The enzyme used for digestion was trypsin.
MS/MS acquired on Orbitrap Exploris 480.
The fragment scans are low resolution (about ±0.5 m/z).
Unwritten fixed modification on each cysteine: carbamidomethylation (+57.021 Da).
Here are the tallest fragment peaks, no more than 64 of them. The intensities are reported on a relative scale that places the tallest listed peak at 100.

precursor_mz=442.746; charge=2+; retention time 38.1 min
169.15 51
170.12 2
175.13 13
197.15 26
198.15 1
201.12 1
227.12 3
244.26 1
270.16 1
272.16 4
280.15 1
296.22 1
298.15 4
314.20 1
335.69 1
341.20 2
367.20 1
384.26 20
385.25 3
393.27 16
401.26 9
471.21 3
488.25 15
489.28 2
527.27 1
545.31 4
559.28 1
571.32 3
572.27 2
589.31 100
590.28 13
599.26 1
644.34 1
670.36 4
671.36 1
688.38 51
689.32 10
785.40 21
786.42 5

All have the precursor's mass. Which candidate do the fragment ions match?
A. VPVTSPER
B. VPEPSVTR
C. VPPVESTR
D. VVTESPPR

Answer: A, VPVTSPER.

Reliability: 0.99
Peak assignments: 169.15 [a2], 175.13 [y1], 197.15 [b2], 384.26 [y3-NH3 or y7-H2O²⁺], 393.27 [y7²⁺], 401.26 [y3], 471.21 [y4-NH3], 488.25 [y4], 489.28 [y4 13C], 571.32 [y5-H2O], 589.31 [y5], 590.28 [y5 13C], 670.36 [y6-H2O], 688.38 [y6], 689.32 [y6 13C], 785.40 [y7], 786.42 [y7 13C]